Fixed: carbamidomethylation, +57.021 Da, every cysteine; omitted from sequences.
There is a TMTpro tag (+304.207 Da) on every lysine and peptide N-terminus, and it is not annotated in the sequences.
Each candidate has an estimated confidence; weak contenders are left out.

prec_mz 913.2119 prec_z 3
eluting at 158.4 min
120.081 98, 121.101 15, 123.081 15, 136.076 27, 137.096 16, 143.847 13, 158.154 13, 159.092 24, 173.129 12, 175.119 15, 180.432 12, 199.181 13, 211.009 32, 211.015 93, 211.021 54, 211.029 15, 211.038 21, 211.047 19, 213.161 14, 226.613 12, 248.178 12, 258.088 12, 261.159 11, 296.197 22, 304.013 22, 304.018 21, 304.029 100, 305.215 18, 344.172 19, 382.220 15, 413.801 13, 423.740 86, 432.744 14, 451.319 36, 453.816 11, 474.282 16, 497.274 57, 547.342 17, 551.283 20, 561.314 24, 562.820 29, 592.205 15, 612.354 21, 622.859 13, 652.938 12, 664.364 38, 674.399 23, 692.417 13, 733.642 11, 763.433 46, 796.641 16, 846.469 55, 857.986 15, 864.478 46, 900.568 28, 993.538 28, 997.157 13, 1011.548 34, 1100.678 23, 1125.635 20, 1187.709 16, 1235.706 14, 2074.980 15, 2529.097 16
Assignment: MDLVTFLVLTLSSLILLSLWR - 99%
Molecular formula: C124[13C]7H218N26[15N]2O32S | Calculated monoisotopic mass: 2736.6188 Da | Mass error: -1.8 ppm | Intensity explained: 36% | Bond coverage: 12 of 20 | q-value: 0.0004
Interpreted peaks:
120.081 98 <imm. F>, 121.101 15 <?>, 123.081 15 <?>, 136.076 27 <?>, 137.096 16 <?>, 143.847 13 <?>, 158.154 13 <?>, 159.092 24 <imm. W>, 173.129 12 <?>, 175.119 15 <y1>, 180.432 12 <?>, 199.181 13 <?>, 211.009 32 <?>, 211.015 93 <?>, 211.021 54 <?>, 211.029 15 <?>, 211.038 21 <?>, 211.047 19 <?>, 213.161 14 <?>, 226.613 12 <?>, 248.178 12 <?>, 258.088 12 <?>, 261.159 11 <?>, 296.197 22 <?>, 304.013 22 <?>, 304.018 21 <?>, 304.029 100 <?>, 305.215 18 <intact tag>, 344.172 19 <y2-NH3>, 382.220 15 <?>, 413.801 13 <?>, 423.740 86 <?>, 432.744 14 <?>, 451.319 36 <?>, 453.816 11 <?>, 474.282 16 <y3>, 497.274 57 <?>, 547.342 17 <?>, 551.283 20 <b2>, 561.314 24 <y4>, 562.820 29 <?>, 592.205 15 <?>, 612.354 21 <?>, 622.859 13 <?>, 652.938 12 <?>, 664.364 38 <b3>, 674.399 23 <y5>, 692.417 13 <y12-H2O^2>, 733.642 11 <?>, 763.433 46 <b4>, 796.641 16 <?>, 846.469 55 <b5-H2O>, 857.986 15 <?>, 864.478 46 <b5>, 900.568 28 <y7>, 993.538 28 <b6-H2O>, 997.157 13 <?>, 1011.548 34 <b6>, 1100.678 23 <y9>, 1125.635 20 <?>, 1187.709 16 <y10>, 1235.706 14 <?>, 2074.980 15 <?>, 2529.097 16 <?>

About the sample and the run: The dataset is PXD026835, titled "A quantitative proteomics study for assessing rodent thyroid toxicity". Material from Rattus norvegicus was analysed. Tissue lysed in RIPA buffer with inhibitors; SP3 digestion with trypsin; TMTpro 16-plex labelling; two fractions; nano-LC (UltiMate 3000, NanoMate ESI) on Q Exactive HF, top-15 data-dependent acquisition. enzyme=trypsin. Fragmentation was carried out by HCD, with Q Exactive HF as the instrument.